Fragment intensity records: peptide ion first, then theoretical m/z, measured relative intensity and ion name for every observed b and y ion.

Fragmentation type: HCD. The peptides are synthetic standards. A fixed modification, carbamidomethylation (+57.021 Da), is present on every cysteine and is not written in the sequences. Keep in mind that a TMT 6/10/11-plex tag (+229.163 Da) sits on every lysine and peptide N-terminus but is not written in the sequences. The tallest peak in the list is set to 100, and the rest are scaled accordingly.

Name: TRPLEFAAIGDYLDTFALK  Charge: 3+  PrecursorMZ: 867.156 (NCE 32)
[700.890,100] = b11++
[896.478,67] = b14++
[560.397,60] = y3
[923.540,60] = y6
[376.276,54] = y1
[489.360,47] = y2
[782.422,47] = b12++
[707.465,36] = y4
[808.513,36] = y5
[558.324,30] = b8++
[614.866,28] = b9++
[838.964,21] = b13++
[947.001,20] = b15++
[1036.624,17] = y7
[1115.641,16] = b8
[1020.536,15] = b16++
[1056.054,14] = b17++
[1371.736,14] = y10
[522.806,13] = b7++
[643.377,13] = b10++
[1199.687,12] = y8
[1400.774,11] = b11
[1044.604,6] = b7
[1228.725,5] = b9
[1285.747,4] = b10
[1563.837,4] = b12
[413.753,3] = b5++
[826.498,3] = b5
[1314.714,3] = y9
[1791.948,3] = b14

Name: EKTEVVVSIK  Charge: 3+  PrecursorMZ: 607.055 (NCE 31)
[572.853,100] = b6++
[622.387,68] = b7++
[523.318,65] = b5++
[576.392,62] = y3
[473.784,58] = b4++
[675.460,47] = y4
[665.903,27] = b8++
[376.276,26] = y1
[774.529,26] = y5
[489.360,18] = y2
[873.597,16] = y6
[730.976,8] = y9++
[358.739,6] = b2++
[409.263,6] = b3++
[1045.629,5] = b5
[1144.698,5] = b6
[722.445,4] = b9++
[946.561,4] = b4
[359.213,3] = b1
[1002.640,3] = y7
[1103.687,3] = y8
[1243.766,3] = b7
[1330.798,2] = b8

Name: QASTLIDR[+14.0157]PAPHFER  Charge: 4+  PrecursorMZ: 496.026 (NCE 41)
[175.119,100] = y1
[358.229,92] = b1
[451.230,72] = y3
[429.266,66] = b2
[516.298,52] = b3
[617.346,44] = b4
[853.432,43] = y7
[120.081,41] = immonium F
[512.278,39] = y8++
[626.333,36] = y10++
[648.877,32] = b10++
[685.342,32] = y5
[588.289,28] = y4
[304.162,20] = y2
[613.359,16] = b9++
[682.875,16] = y11++
[569.791,14] = y9++
[294.648,9] = y4++
[564.832,9] = b8++
[756.379,9] = y6
[226.119,8] = y3++

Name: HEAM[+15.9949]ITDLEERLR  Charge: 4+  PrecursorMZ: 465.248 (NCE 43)
[367.229,100] = b1
[408.240,68] = y6++
[175.119,57] = y1
[496.272,48] = b2
[284.158,47] = b3++
[248.639,39] = b2++
[567.309,38] = b3
[287.177,35] = y4++
[516.278,23] = y8++
[184.118,22] = b1++
[465.754,18] = y7++
[288.203,13] = y2
[222.656,12] = y3++
[572.820,12] = y9++
[357.676,11] = b4++
[702.389,7] = y5
[351.698,5] = y5++
[444.304,5] = y3
[714.344,5] = b4
[815.473,4] = y6
[382.216,3] = y9+++
[1031.548,3] = y8

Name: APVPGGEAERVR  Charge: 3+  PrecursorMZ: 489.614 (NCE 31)
[485.757,100] = y9++
[497.328,98] = b3
[583.817,67] = y11++
[301.207,43] = b1
[597.327,30] = b10++
[970.506,28] = y9
[315.688,26] = y5++
[175.119,24] = y1
[215.648,17] = y3++
[646.862,16] = b11++
[837.467,14] = b7
[398.260,9] = b2
[873.454,9] = y8
[630.368,7] = y5
[708.424,7] = b6
[1037.547,6] = b9
[430.288,5] = y3
[535.291,5] = y10++
[651.403,5] = b5
[274.187,4] = y2
[408.720,4] = y7++
[559.331,3] = y4
[759.411,3] = y6
[816.432,3] = y7
[380.209,2] = y6++
[280.169,1] = y4++

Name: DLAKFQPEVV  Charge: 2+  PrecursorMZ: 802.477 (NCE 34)
[581.355,100] = b6++
[694.403,60] = b8++
[345.197,30] = b1
[517.326,26] = b5++
[743.937,18] = b9++
[458.281,12] = b2
[443.250,11] = y4
[529.318,10] = b3
[1161.703,7] = b6
[217.155,5] = y2
[629.882,5] = b7++
[886.576,5] = b4
[1033.645,4] = b5
[346.197,3] = y3
[630.382,2] = y9++
[118.086,1] = y1
[1075.635,1] = y7
[1146.672,1] = y8
[1259.756,1] = y9